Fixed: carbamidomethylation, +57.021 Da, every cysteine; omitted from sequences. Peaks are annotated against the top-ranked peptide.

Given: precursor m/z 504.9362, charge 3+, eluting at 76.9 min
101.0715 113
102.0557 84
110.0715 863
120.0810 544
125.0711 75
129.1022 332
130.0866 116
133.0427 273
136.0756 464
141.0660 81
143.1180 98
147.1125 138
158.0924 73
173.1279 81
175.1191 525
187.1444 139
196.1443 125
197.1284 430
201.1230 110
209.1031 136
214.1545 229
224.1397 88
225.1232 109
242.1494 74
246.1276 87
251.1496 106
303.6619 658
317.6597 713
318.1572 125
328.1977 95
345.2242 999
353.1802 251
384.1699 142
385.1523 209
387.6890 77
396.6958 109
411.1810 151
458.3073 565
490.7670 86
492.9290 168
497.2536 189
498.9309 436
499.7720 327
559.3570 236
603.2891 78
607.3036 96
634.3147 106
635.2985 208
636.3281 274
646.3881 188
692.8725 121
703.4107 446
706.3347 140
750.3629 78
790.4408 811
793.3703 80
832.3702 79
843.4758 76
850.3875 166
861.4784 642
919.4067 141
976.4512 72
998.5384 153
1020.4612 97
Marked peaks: 175.1191 = y1 +R, 345.2242 = y3 +GL, 458.3073 = y4 +L, 559.3570 = y5 +T, 646.3881 = y6 +S, 703.4107 = y7 +G, 790.4408 = y8 +S, 861.4784 = y9 +A, 998.5384 = y10 +H, 499.7720 = y10^2+, 636.3281 = y12^2+ +CL, 692.8725 = y13^2+ +L, 242.1494 = b2 +QL, 158.0924 = y1-NH3, 328.1977 = y3-NH3, 843.4758 = y9-H2O, 490.7670 = y10-H2O^2+, 224.1397 = b2-H2O, 225.1232 = b2-NH3, 384.1699 = b3-H2O, 385.1523 = b3-NH3, 497.2536 = b4-H2O, 634.3147 = b5-H2O, 635.2985 = b5-NH3, 317.6597 = b5-H2O^2+, 706.3347 = b6-NH3, 353.1802 = b6-H2O^2+, 793.3703 = b7-NH3, 396.6958 = b7-H2O^2+, 850.3875 = b8-NH3, 101.0715 = a1, 214.1545 = a2, 498.9309 = parent-H2O^3+, 209.1031 = internal HA, 251.1496 = internal LH, 411.1810 = internal CLH, 110.0715 = H immonium, 133.0427 = C(cam) immonium
Candidates, best first: {"QLCLHASGSTLGLR": 0.99}
Modifications: only the fixed ones
Chemical formula: C63H109N21O20S
Share of listed intensity explained: 70%
Cleavages seen: 11 of 13
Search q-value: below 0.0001
Stretches of unproven order: C3-L4, G12-L13

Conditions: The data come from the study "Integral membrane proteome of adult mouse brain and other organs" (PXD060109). The sample comes from Mus musculus. The sample: genotype: wild type; material: intestine; extract: integral membrane fraction (carbonate-extracted); time: adult. Digested with trypsin.